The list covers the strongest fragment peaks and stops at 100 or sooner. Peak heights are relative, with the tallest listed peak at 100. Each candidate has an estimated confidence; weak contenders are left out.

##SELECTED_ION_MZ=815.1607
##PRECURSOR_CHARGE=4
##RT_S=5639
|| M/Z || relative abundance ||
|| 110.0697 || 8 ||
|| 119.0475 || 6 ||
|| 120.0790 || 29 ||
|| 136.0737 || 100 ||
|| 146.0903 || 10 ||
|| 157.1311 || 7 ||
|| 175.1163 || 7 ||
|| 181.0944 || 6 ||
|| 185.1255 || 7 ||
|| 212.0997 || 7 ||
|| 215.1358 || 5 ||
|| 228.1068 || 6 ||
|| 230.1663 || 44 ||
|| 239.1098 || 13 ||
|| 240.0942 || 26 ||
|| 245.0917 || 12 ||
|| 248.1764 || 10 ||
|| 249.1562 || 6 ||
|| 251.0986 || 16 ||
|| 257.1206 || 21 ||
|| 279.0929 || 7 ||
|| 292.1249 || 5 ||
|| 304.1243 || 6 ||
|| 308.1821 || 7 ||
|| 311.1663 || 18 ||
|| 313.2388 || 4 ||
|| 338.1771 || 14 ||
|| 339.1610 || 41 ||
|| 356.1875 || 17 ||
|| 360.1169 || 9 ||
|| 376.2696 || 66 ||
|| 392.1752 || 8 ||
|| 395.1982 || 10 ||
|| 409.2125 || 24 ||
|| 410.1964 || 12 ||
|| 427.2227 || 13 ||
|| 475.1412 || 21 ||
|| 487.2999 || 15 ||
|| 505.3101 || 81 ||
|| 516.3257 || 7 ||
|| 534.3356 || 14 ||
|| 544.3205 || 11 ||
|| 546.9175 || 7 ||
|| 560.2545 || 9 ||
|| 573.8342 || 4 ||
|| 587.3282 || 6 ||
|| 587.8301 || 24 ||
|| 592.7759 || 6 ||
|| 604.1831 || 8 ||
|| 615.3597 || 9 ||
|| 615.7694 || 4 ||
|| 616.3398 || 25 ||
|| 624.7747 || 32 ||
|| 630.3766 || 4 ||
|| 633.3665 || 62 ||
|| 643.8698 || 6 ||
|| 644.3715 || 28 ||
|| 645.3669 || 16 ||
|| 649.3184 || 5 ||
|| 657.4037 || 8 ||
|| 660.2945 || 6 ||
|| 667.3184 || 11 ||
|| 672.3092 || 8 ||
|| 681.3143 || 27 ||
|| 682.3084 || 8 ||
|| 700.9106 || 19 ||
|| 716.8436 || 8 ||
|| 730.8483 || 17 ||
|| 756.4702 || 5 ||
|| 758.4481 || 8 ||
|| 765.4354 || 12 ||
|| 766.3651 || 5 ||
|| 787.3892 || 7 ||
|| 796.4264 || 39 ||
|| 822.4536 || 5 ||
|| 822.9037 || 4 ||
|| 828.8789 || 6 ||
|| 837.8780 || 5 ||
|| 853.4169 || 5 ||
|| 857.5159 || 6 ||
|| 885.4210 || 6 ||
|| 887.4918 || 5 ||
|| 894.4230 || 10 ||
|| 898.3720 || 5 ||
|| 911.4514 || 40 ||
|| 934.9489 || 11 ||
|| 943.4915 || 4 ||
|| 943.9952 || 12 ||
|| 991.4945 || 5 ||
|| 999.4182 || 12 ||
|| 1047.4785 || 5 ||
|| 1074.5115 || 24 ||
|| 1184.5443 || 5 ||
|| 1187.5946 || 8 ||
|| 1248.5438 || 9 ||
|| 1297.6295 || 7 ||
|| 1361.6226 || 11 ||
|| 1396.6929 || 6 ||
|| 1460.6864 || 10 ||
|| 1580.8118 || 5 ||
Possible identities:
1) QQVAPM[Oxidation]DDETGK[TMT6plex]ELVLALYDYQEK[TMT6plex] (prob. 0.90)
Modifications: oxidation on M6, a TMT 6/10/11-plex tag on K12 and a TMT 6/10/11-plex tag on K24 | Molecular formula: C138[13C]8H231N31[15N]2O48S | Explained intensity: 62% | Cleavages seen: 12 of 23 | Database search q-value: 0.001 | Protein: Spectrin alpha chain, non-erythrocytic 1 (Sptan1, P16546) | Species: Mus musculus | Precursor neutral mass: 3256.614 Da
Peak labels:
- 136.0737: imm Y
- 157.1311: internal-LA-CO
- 185.1255: internal-LA
- 230.1663: tag ion
- 239.1098: b2-H2O
- 240.0942: b2-NH3
- 245.0917: internal-PM[Oxidation]
- 251.0986: internal-YD-CO
- 257.1206: b2
- 279.0929: internal-YD
- 292.1249: internal-YQ
- 308.1821: y3-H2O²⁺
- 338.1771: b3-H2O
- 339.1610: b3-NH3
- 356.1875: b3
- 360.1169: internal-PM[Oxidation]D
- 376.2696: y1
- 392.1752: internal-LYD
- 409.2125: b4-H2O
- 410.1964: b4-NH3
- 427.2227: b4
- 475.1412: internal-PM[Oxidation]DD
- 487.2999: y2-H2O
- 505.3101: y2
- 516.3257: internal-TGK[TMT6plex]
- 544.3205: internal-GK[TMT6plex]E
- 604.1831: internal-PM[Oxidation]DDE
- 615.3597: y3-H2O
- 616.3398: y3-NH3
- 633.3665: y3
- 645.3669: internal-ETGK[TMT6plex]
- 657.4037: internal-GK[TMT6plex]EL
- 796.4264: y4
- 828.8789: b13-H2O²⁺
- 837.8780: b13²⁺
- 885.4210: b14-H2O²⁺
- 894.4230: b14²⁺
- 911.4514: y5
- 934.9489: b15-H2O²⁺
- 991.4945: b16-H2O²⁺
- 1074.5115: y6
- 1187.5946: y7

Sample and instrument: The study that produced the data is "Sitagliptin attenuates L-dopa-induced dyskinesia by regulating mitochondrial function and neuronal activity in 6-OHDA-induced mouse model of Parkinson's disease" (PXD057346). The sample analysed here came from Mus musculus. Experimental condition: run type: fraction series; material: striatum; mixed conditions: vehicle + L-dopa and sitagliptin + L-dopa; fraction: fraction 11. Cleaved with trypsin. Instrument: Orbitrap Exploris 240 (fragmentation by HCD).